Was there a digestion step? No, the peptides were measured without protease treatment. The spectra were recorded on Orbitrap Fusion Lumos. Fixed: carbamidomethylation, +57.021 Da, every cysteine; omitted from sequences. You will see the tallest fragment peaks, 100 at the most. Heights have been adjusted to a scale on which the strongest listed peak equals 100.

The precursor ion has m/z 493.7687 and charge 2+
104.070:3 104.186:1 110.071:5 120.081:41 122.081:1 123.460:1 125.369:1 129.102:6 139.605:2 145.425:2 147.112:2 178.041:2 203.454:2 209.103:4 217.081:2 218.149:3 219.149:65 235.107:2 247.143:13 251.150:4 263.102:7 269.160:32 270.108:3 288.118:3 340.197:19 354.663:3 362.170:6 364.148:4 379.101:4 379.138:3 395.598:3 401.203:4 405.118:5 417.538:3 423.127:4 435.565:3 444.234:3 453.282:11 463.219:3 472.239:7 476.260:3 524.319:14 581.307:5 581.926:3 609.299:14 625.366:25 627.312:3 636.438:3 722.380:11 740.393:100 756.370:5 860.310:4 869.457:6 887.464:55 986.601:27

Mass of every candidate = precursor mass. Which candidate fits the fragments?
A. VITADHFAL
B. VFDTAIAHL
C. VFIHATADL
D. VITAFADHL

It's B: VFDTAIAHL. b and y ions matched in the spectrum: 2 for A, 11 for B, 5 for C and 3 for D.

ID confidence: 0.99
Peak assignments: 110.071 Imm-H | 120.081 Imm-F | 209.103 internal AH | 217.081 internal DT | 219.149 a2+ | 235.107 internal FD-CO | 247.143 b2+ | 251.150 y2-H2O+ | 263.102 internal FD | 269.160 y2+ | 270.108 internal DTA-H2O | 288.118 internal DTA | 340.197 y3+ | 362.170 b3+ | 364.148 internal FDT | 401.203 internal DTAI | 444.234 y8++ | 453.282 y4+ | 463.219 b4+ | 524.319 y5+ | 625.366 y6+ | 722.380 y7-H2O+ | 740.393 y7+ | 869.457 y8-H2O+ | 887.464 y8+